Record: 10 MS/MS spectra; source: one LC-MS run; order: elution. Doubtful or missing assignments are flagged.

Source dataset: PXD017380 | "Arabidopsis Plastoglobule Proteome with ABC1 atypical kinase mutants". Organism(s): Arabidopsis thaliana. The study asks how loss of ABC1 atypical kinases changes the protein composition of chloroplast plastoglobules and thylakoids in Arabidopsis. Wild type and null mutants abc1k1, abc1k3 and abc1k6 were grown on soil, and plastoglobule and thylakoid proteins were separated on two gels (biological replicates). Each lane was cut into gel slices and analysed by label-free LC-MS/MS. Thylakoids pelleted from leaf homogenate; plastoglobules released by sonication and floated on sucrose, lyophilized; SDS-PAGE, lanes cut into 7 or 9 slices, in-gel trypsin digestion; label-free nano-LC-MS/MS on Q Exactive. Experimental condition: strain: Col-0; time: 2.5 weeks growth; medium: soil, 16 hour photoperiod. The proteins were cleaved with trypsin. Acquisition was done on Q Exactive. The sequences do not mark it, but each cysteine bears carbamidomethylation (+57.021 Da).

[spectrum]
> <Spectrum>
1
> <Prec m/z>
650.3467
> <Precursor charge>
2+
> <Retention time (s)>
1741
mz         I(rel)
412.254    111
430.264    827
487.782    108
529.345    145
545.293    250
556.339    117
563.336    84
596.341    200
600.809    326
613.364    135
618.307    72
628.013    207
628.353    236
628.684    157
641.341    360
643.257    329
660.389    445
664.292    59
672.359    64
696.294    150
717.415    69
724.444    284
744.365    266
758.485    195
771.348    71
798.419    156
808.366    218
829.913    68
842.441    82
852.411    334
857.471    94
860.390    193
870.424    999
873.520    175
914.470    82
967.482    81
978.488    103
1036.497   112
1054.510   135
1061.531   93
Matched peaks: {"412.254": "y4-H2O+", "430.264": "y4+", "487.782": "y9++", "529.345": "y5+", "545.293": "y10++", "641.341": "precursor-H2O++", "643.257": "b6+", "758.485": "y7+", "771.348": "b7+", "852.411": "b8-H2O+", "870.424": "b8+", "873.520": "y8+", "967.482": "b9+", "1036.497": "b10-H2O+", "1054.510": "b10+"}
Best candidate: [Gln->pyro-Glu]-QVDTDTKVPSKV (confidence 0.99)
Error: +5.4 ppm | Observed mass: 1298.679 Da

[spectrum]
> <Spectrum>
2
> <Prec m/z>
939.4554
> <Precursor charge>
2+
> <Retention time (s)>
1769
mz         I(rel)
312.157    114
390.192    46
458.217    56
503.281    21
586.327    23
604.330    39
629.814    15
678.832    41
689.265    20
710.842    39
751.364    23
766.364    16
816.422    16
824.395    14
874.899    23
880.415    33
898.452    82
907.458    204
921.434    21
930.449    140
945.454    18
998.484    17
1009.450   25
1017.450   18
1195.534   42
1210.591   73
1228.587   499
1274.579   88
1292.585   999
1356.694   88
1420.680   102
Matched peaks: {"312.157": "b3-H2O+", "390.192": "y3+", "458.217": "b4+", "503.281": "y4+", "586.327": "b5+", "604.330": "y5+", "710.842": "y11++", "751.364": "y6+", "766.364": "y12-NH3++", "824.395": "y13++", "880.415": "y7+", "907.458": "precursor-CH4SO++", "930.449": "precursor-H2O++", "945.454": "y8-CH4SO+", "998.484": "b8+", "1009.450": "y8+", "1195.534": "y9+", "1228.587": "y10-CH4SO+", "1274.579": "b10+", "1292.585": "y10+", "1420.680": "y11+"}
Best candidate: ETVQKPWEEM[Oxidation]TLNEK (confidence 0.99)
Error: +4.6 ppm | Observed mass: 1876.896 Da

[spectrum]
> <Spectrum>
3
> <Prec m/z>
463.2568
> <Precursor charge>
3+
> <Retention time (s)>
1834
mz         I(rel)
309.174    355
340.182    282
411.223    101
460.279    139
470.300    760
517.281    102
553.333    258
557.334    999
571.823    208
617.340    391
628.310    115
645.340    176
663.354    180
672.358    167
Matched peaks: {"309.174": "b5++", "340.182": "b3-NH3+", "460.279": "y4+", "470.300": "b4+", "557.334": "y5+", "617.340": "b5+", "672.358": "y6+"}
Best candidate: KEVIM[Oxidation]VDPLEAK (confidence 0.90)
Error: +4.1 ppm | Observed mass: 1386.749 Da

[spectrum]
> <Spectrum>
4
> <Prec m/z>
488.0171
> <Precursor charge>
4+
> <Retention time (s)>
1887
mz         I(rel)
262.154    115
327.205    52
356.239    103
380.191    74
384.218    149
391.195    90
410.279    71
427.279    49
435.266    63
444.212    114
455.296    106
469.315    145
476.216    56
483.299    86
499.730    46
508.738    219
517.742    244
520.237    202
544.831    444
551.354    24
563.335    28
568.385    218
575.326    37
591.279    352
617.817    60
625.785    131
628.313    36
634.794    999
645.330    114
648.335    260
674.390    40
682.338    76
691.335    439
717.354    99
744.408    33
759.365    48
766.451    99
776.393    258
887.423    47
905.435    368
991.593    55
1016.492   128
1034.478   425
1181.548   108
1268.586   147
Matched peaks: {"262.154": "y2+", "327.205": "internal NIV", "380.191": "y6-NH3++", "391.195": "y3+", "444.212": "y7-H2O++", "455.296": "internal KNIV", "469.315": "b4+", "508.738": "y8-H2O++", "517.742": "y8++", "520.237": "y4+", "551.354": "b5-NH3+", "568.385": "b5+", "591.279": "y9++", "625.785": "y10-H2O++", "634.794": "y10++", "648.335": "y5+", "682.338": "y11-H2O++", "691.335": "y11++", "759.365": "y6-NH3+", "776.393": "y6+", "887.423": "y7-H2O+", "905.435": "y7+", "1034.478": "y8+", "1181.548": "y9+", "1268.586": "y10+"}
Best candidate: IKNIVISFEEQKEESR (confidence 0.99)
Error: +6.5 ppm | Protein match: Small ribosomal subunit protein uS15c (rps15, P56805) | Protein's organism: Arabidopsis thaliana | Observed mass: 1948.039 Da

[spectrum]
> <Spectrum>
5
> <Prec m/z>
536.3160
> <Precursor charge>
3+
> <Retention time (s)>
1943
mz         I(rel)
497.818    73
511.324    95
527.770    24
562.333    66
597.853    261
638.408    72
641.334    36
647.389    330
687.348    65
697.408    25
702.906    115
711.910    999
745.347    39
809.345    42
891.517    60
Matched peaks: {"497.818": "y9++", "562.333": "y10++", "597.853": "y11++", "638.408": "y6+", "647.389": "y12++", "702.906": "y13-H2O++", "711.910": "y13++"}
Best candidate: AIEVAETVRPVPGLR (confidence 0.90)
Error: +3.7 ppm | Observed mass: 1605.926 Da

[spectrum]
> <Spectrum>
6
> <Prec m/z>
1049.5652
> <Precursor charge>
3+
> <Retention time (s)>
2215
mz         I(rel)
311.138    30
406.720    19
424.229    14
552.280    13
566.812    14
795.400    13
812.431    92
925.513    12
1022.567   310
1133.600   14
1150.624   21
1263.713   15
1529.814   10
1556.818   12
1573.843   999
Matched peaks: {"1556.818": "b13-NH3+", "1573.843": "b13+"}
Best candidate: [Gln->pyro-Glu]-QLTQMFLAIIFFHTSEYILAIAIHGASK (confidence 0.45) or other (confidence 0.55)
Observed mass: 3145.674 Da

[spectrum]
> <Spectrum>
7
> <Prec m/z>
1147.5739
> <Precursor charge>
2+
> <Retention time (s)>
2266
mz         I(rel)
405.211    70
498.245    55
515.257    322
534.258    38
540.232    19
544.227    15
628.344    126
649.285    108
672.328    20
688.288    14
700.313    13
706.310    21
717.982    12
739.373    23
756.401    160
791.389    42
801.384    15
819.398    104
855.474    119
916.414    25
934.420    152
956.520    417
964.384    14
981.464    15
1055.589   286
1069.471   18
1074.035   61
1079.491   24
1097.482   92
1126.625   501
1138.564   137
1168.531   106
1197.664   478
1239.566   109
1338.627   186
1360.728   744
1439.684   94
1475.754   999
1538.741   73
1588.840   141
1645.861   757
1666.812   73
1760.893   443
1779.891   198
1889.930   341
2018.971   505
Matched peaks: {"405.211": "b3+", "515.257": "y5+", "534.258": "b4+", "628.344": "y6+", "649.285": "b5+", "706.310": "b6+", "739.373": "y7-NH3+", "756.401": "y7+", "801.384": "b7-H2O+", "819.398": "b7+", "855.474": "y8+", "916.414": "b8-H2O+", "934.420": "b8+", "956.520": "y9+", "1055.589": "y10+", "1074.035": "y20++", "1097.482": "b9+", "1126.625": "y11+", "1138.564": "precursor-H2O++", "1168.531": "b10+", "1197.664": "y12+", "1239.566": "b11+", "1338.627": "b12+", "1360.728": "y13+", "1439.684": "b13+", "1475.754": "y14+", "1538.741": "b14+", "1588.840": "y15+", "1645.861": "y16+", "1666.812": "b15+", "1760.893": "y17+", "1779.891": "b16+", "1889.930": "y18+", "2018.971": "y19+"}
Best candidate: FKEEDGIDYAAVTVQLPGGER (confidence 0.99)
Error: +4.6 ppm | Observed mass: 2293.133 Da

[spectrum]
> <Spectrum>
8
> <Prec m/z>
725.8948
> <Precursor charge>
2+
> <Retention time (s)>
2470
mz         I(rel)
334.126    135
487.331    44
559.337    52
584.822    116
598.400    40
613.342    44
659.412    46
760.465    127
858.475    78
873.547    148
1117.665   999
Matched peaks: {"334.126": "b2+", "487.331": "y4+", "559.337": "y10++", "760.465": "y7+", "873.547": "y8+", "1117.665": "y10+"}
Best candidate: WM[Oxidation]PFISSVQVLK (confidence 0.90)
Error: +4.2 ppm | Observed mass: 1449.775 Da

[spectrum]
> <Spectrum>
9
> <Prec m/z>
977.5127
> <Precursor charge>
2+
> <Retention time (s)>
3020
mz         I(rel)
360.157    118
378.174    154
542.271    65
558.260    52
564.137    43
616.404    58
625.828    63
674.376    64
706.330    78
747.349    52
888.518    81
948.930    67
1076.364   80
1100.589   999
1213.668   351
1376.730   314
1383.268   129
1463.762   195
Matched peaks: {"360.157": "b3-H2O+", "674.376": "y6+", "888.518": "y8+", "1100.589": "y10+", "1213.668": "y11+", "1376.730": "y12+", "1463.762": "y13+"}
Best candidate: FETLSYLPDLTDVELAK (confidence 0.90)
Error: +6.4 ppm | Observed mass: 1953.011 Da

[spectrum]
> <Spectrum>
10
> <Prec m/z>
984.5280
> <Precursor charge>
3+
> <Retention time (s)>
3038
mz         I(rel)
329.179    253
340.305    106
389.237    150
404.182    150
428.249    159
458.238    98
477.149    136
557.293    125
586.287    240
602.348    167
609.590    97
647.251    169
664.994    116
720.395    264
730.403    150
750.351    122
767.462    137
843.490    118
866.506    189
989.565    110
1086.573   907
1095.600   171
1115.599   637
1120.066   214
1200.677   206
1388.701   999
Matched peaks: {"329.179": "b3+", "389.237": "y3+", "428.249": "b4+", "557.293": "b5+", "602.348": "y5+", "730.403": "y6+", "843.490": "y7+", "866.506": "b8+", "1115.599": "y10+", "1388.701": "y13+"}
Best candidate: SLQVEPLVVELDQLGSEGSQLQNVLEK (confidence 0.90)
Error: +4.2 ppm | Protein match: Monothiol glutaredoxin-S12, chloroplastic (GRXS12, Q8LBS4) | Protein's organism: Arabidopsis thaliana | Observed mass: 2950.562 Da